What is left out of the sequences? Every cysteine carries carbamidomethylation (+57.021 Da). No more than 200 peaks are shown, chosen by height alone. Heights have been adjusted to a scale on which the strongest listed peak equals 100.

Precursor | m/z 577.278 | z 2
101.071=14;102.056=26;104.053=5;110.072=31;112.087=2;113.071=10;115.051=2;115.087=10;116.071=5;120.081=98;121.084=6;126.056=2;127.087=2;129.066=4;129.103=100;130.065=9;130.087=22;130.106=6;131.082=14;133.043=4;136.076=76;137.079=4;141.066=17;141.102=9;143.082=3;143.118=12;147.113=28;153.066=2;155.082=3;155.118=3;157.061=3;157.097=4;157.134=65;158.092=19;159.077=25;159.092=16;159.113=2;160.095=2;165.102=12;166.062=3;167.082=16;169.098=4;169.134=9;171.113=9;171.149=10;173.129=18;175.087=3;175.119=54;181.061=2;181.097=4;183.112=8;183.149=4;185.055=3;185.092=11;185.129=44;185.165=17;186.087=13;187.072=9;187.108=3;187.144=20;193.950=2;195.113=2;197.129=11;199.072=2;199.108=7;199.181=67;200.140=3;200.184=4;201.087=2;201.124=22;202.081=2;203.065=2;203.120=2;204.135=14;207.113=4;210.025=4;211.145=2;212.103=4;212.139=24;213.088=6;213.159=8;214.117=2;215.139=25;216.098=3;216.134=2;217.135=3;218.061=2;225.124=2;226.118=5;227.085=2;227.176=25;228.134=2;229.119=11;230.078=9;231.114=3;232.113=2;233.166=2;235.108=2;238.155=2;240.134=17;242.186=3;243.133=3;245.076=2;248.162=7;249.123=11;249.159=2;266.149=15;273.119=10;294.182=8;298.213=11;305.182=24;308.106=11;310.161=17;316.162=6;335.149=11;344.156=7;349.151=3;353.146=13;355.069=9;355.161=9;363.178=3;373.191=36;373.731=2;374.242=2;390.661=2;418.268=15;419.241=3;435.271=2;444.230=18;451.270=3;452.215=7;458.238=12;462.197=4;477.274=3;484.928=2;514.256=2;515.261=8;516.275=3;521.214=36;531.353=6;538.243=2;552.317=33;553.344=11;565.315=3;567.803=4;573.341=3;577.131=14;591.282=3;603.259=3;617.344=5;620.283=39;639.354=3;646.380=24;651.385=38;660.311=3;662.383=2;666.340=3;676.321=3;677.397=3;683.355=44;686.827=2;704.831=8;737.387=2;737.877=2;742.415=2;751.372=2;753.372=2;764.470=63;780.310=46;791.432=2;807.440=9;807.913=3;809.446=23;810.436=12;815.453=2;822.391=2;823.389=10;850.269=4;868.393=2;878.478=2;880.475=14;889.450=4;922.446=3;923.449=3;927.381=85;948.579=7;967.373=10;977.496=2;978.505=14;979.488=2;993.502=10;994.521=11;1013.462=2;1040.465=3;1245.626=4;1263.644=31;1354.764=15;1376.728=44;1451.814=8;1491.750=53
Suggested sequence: LIFCVGECR - 0.99
PTMs: only the fixed ones | Molecular formula: C49H80N14O14S2 | Precursor neutral mass: 1152.541 Da
Peak identities: 102.056 [E immonium]; 112.087 [R-NH3 immonium]; 120.081 [F immonium]; 121.084 [F immonium+i]; 133.043 [C(cam) immonium]; 158.092 [y1-NH3]; 175.119 [y1]; 199.181 [a2]; 200.184 [a2+i]; 227.176 [b2]; 335.149 [y2]; 374.242 [b3]; 390.661 [y6^2]; 521.214 [y4]; 603.259 [y5-NH3]; 620.283 [y5]; 780.310 [y6]; 927.381 [y7]; 1040.465 [y8]

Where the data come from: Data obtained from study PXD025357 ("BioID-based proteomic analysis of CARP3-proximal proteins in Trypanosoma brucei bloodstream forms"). Species of origin: Trypanosoma brucei. The sample: material: cells; time: bloodstream form. The proteins underwent trypsin digestion. Note that the instrument was Q Exactive. Where isotope peaks gave a fragment's charge, it was converted to its singly charged m/z.